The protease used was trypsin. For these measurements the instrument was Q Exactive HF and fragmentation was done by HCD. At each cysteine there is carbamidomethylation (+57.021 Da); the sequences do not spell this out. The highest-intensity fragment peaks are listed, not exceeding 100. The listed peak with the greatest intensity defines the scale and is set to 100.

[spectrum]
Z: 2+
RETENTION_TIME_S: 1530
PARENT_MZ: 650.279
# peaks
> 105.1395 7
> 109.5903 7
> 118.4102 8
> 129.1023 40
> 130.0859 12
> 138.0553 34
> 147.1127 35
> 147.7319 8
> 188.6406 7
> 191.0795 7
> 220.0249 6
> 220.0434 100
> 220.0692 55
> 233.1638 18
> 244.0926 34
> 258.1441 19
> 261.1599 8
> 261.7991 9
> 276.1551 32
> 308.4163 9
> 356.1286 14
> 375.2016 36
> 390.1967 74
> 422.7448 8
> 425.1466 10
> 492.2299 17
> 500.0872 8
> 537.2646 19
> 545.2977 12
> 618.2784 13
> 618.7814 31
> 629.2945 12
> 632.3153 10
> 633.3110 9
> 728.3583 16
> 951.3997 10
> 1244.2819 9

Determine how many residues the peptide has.
Residue count: 11.

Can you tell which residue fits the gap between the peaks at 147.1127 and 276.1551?
The residue matching the gap of 129.0424 is glutamate (E), residue mass 129.0426.

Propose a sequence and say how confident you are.
- [-17.0265]-QPM[+15.9949]SEVHSEEK (99%)

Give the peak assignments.
129.1023 = y1-H2O+ | 130.0859 = y1-NH3+ | 147.1127 = y1+ | 191.0795 = b2-H2O+ | 258.1441 = y2-H2O+ | 276.1551 = y2+ | 356.1286 = b3+ | 425.1466 = b4-H2O+ | 492.2299 = y4+ | 618.2784 = parent-CH4SO++ | 629.2945 = y5+ | 728.3583 = y6+